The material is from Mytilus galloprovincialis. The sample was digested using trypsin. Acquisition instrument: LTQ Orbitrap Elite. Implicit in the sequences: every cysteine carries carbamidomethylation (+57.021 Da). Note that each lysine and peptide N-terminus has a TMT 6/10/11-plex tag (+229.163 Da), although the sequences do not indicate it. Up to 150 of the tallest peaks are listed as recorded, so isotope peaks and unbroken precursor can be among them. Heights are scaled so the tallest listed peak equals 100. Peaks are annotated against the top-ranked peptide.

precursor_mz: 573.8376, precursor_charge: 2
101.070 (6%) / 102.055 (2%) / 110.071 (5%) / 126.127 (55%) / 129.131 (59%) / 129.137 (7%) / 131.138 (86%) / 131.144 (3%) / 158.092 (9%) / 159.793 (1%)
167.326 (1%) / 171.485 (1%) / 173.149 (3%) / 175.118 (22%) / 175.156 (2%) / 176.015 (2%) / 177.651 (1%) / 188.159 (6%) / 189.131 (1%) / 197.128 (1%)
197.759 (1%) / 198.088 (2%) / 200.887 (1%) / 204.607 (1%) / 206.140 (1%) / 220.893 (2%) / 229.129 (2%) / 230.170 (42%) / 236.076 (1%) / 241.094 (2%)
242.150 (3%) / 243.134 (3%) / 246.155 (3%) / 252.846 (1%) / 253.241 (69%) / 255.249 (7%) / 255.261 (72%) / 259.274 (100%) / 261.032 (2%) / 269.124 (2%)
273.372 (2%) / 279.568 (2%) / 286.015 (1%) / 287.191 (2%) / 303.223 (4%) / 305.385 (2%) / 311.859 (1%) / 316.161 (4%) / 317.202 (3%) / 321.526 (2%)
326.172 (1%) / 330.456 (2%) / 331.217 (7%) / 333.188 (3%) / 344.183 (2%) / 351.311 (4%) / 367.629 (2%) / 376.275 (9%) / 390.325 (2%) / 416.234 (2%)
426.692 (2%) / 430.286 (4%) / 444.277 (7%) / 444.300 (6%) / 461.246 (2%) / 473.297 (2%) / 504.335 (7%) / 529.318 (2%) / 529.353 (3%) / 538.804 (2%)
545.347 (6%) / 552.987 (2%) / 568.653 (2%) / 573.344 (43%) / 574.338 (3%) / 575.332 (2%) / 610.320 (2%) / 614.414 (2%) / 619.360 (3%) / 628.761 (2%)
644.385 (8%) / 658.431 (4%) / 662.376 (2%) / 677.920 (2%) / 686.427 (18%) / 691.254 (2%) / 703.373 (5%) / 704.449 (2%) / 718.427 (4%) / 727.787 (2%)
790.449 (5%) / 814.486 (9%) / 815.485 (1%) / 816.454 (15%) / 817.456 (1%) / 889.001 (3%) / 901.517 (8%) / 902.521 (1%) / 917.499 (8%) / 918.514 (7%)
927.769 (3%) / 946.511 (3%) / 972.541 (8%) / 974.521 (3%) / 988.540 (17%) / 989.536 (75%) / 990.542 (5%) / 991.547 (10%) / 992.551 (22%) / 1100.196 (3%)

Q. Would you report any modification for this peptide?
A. No modification to report.

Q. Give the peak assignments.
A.
* 101.070 = immonium Q
* 102.055 = immonium E
* 126.127 = tag reporter
* 129.131 = tag reporter
* 129.137 = tag reporter
* 131.138 = tag reporter
* 131.144 = tag reporter
* 158.092 = y1-NH3
* 175.118 = y1
* 229.129 = y2-NH3
* 230.170 = tag ion
* 246.155 = y2
* 303.223 = a1
* 316.161 = y3-NH3
* 331.217 = b1
* 333.188 = y3
* 444.300 = b2
* 461.246 = y4
* 545.347 = a3
* 658.431 = a4
* 686.427 = b4
* 703.373 = y6
* 814.486 = b5
* 815.485 = b5+i
* 816.454 = y7
* 817.456 = y7+i
* 901.517 = b6
* 902.521 = b6+i

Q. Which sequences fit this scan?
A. TLEIQSAR
Match probability: 99%

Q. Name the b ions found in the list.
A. b1, b2, b4, b5 and b6.